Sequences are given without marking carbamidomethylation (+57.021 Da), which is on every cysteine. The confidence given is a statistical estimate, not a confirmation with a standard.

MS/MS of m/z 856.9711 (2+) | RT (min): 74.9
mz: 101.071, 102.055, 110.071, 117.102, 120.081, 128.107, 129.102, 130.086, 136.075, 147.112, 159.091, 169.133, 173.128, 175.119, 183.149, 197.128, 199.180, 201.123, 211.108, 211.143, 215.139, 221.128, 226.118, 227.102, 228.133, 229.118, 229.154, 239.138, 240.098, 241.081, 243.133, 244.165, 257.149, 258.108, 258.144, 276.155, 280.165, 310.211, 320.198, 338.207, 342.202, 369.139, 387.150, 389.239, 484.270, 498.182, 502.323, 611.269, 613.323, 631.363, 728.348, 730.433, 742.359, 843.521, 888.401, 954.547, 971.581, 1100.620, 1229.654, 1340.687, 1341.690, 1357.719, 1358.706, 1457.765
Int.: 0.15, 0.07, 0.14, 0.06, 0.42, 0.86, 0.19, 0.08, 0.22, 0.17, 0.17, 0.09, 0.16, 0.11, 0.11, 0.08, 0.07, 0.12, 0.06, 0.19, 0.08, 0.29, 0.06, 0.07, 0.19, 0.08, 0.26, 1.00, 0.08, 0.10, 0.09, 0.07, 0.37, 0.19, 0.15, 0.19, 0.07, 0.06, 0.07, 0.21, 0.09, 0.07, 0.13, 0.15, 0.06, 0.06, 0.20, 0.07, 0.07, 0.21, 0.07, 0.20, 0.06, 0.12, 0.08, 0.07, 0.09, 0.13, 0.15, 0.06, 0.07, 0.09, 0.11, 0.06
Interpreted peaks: 147.112 is y(1)+, 276.155 is y(2)+, 389.239 is y(3)+, 502.323 is y(4)+, 631.363 is y(5)+, 730.433 is y(6)+, 843.521 is y(7)+, 971.581 is y(8)+, 1100.620 is y(9)+, 1229.654 is y(10)+, 1357.719 is y(11)+, 257.149 is b(2)+, 484.270 is b(4)+, 613.323 is b(5)+, 742.359 is b(6)+, 129.102 is y(1)-H2O+, 130.086 is y(1)-NH3+, 258.144 is y(2)-H2O+, 954.547 is y(8)-NH3+, 1340.687 is y(11)-NH3+, 239.138 is b(2)-H2O+, 338.207 is b(3)-H2O+, 128.107 is a(1)+, 229.154 is a(2)+, 173.128 is internal-TV-CO, 201.123 is internal-TV, 211.108 is internal-VE-H2O, 215.139 is internal-EL-CO, 228.133 is internal-VQ, 229.118 is internal-VE, 240.098 is internal-QE-H2O, 243.133 is internal-EL, 258.108 is internal-QE, 342.202 is internal-IVE, 369.139 is internal-QEE-H2O, 387.150 is internal-QEE, 101.071 is imm(Q), 102.055 is imm(E), 1341.690 is y(11)-NH3+ isotope
ID: [+42.0106]-LTVQEEQIVELIEK (confidence 85%)
Molecular formula: C76H129N17O27 | Precursor mass error: +1.9 ppm | Share of listed intensity explained: 70% | Backbone bonds with an ion: 12 of 13 | Protein's organism: Homo sapiens

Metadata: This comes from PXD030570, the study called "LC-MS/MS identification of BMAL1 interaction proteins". The sample is from Homo sapiens. The study examines how the circadian clock protein BMAL1 protects primate mesenchymal progenitor cells from aging by stabilizing heterochromatin and silencing LINE1. This dataset identifies BMAL1-interacting proteins by pull-down with BMAL1 as bait compared with a luciferase (Luc) control, followed by LC-MS/MS. The enzyme used for digestion was trypsin. Fragmentation by HCD; spectra measured on Q Exactive.